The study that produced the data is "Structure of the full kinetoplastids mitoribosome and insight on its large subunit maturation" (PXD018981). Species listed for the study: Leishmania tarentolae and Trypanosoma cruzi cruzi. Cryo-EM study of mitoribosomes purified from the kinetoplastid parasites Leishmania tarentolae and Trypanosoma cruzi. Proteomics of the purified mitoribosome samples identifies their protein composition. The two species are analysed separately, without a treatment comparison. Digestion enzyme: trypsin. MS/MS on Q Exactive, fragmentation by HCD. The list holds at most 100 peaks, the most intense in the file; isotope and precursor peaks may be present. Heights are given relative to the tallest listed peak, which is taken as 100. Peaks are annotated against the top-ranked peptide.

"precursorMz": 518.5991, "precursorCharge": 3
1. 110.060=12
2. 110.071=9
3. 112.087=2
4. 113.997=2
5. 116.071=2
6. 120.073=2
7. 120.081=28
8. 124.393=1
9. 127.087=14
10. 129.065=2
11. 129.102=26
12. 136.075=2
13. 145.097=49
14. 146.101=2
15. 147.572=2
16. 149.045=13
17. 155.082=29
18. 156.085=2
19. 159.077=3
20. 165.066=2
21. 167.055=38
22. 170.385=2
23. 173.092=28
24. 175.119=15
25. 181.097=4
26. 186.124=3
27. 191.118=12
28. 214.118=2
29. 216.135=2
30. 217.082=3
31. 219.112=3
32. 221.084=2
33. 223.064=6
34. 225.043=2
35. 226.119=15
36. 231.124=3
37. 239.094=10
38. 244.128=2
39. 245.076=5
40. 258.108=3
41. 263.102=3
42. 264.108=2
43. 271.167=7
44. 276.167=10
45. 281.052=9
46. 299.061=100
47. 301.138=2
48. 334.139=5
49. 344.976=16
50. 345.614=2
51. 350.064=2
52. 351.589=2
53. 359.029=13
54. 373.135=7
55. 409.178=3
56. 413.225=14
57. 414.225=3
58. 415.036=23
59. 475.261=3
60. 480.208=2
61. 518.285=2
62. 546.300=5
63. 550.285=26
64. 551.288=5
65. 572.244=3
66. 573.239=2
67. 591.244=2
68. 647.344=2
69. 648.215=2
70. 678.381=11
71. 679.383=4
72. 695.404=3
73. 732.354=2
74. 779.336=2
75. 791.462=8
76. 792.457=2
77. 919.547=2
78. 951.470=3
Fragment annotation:
110.071  immonium H
112.087  immonium R-NH3
120.081  immonium F
145.097  a2+
146.101  a2+ iso1
155.082  b2-H2O+
156.085  b2-H2O+ iso1
173.092  b2+
175.119  y1+
216.135  a3+
226.119  b3-H2O+
244.128  b3+
276.167  y2+
334.139  int(AFD)
373.135  int(DEQ)
413.225  y3+
414.225  y3+ iso1
550.285  y4+
551.288  y4+ iso1
678.381  y5+
679.383  y5+ iso1
791.462  y6+
Interpretation: ATAFDEQLKHHTR (almost certain, 99%)
PTMs: none
Bond coverage: 8 of 12
Neutral mass: 1552.775 Da
Residues whose order the peaks leave open: A1-T2, F4-Q7